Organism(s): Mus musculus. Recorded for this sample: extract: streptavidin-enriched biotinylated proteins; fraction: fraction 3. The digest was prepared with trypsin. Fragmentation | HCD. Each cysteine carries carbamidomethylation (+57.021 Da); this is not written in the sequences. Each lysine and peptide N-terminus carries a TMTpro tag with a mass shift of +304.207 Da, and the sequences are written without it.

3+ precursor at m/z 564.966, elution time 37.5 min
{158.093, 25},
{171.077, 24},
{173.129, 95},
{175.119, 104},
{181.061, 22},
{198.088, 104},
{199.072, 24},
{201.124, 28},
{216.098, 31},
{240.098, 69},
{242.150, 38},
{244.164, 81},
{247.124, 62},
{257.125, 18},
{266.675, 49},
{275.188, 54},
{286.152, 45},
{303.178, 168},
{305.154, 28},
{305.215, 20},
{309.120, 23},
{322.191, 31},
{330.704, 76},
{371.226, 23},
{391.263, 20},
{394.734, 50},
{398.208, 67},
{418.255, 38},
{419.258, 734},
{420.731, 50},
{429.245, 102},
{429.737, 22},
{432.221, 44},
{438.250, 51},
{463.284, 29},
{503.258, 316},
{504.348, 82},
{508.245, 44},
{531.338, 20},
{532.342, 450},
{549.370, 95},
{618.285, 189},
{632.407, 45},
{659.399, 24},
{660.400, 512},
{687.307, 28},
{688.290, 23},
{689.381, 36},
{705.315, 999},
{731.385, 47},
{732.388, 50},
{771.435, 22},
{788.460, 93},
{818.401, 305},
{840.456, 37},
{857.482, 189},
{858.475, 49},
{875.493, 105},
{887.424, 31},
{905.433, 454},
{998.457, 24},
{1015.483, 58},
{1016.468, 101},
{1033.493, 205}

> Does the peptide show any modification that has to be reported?
None to report.

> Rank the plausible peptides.
NLQQSISDAEQR 99%

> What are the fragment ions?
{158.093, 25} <y1-NH3+>,
{171.077, 24} <none>,
{173.129, 95} <int. SI-CO>,
{175.119, 104} <y1+>,
{181.061, 22} <none>,
{198.088, 104} <int. QS-H2O>,
{199.072, 24} <none>,
{201.124, 28} <int. SI>,
{216.098, 31} <int. QS>,
{240.098, 69} <none>,
{242.150, 38} <int. LQ>,
{244.164, 81} <none>,
{247.124, 62} <none>,
{257.125, 18} <int. QQ>,
{266.675, 49} <none>,
{275.188, 54} <none>,
{286.152, 45} <y2-NH3+>,
{303.178, 168} <y2+>,
{305.154, 28} <none>,
{305.215, 20} <cleaved tag>,
{309.120, 23} <none>,
{322.191, 31} <none>,
{330.704, 76} <none>,
{371.226, 23} <none>,
{391.263, 20} <a1+>,
{394.734, 50} <none>,
{398.208, 67} <none>,
{418.255, 38} <none>,
{419.258, 734} <b1+>,
{420.731, 50} <none>,
{429.245, 102} <none>,
{429.737, 22} <none>,
{432.221, 44} <y3+>,
{438.250, 51} <none>,
{463.284, 29} <none>,
{503.258, 316} <y4+>,
{504.348, 82} <a2+>,
{508.245, 44} <y9-H2O++>,
{531.338, 20} <none>,
{532.342, 450} <b2+>,
{549.370, 95} <none>,
{618.285, 189} <y5+>,
{632.407, 45} <a3+>,
{659.399, 24} <none>,
{660.400, 512} <b3+>,
{687.307, 28} <y6-H2O+>,
{688.290, 23} <y6-NH3+>,
{689.381, 36} <none>,
{705.315, 999} <y6+>,
{731.385, 47} <none>,
{732.388, 50} <none>,
{771.435, 22} <b4-NH3+>,
{788.460, 93} <b4+>,
{818.401, 305} <y7+>,
{840.456, 37} <none>,
{857.482, 189} <b5-H2O+>,
{858.475, 49} <none>,
{875.493, 105} <b5+>,
{887.424, 31} <y8-H2O+>,
{905.433, 454} <y8+>,
{998.457, 24} <none>,
{1015.483, 58} <y9-H2O+>,
{1016.468, 101} <y9-NH3+>,
{1033.493, 205} <y9+>

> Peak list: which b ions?
b1, b2, b3, b4 and b5.